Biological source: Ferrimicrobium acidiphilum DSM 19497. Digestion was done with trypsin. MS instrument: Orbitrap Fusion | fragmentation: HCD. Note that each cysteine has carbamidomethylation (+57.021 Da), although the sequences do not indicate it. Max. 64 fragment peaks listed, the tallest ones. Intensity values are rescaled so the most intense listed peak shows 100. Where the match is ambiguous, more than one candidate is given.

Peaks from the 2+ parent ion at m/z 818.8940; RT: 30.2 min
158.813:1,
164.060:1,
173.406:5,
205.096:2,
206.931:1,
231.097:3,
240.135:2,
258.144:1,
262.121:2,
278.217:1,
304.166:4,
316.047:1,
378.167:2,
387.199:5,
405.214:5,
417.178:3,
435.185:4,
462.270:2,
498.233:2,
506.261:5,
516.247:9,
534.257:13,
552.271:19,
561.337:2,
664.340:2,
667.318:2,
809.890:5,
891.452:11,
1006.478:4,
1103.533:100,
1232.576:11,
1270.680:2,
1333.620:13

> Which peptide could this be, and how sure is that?
FGVTEPDAGSDVSSLR
Reliability: secure

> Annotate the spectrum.
462.270 y4
561.337 y5
891.452 y9
1006.478 y10
1103.533 y11
552.271 y11^2+
1232.576 y12
1333.620 y13
667.318 y13^2+
205.096 b2
304.166 b3
405.214 b4
534.257 b5
387.199 b4-H2O
516.247 b5-H2O
506.261 a5
809.890 parent-H2O^2+
231.097 int(TE)
240.135 int(GVT-H2O)
258.144 int(GVT)

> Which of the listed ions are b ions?
b2, b3, b4 and b5.

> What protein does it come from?
Acyl-CoA dehydrogenase (acdA4, A0A0D8FTX5), residues 127 to 142.

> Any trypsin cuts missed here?
None.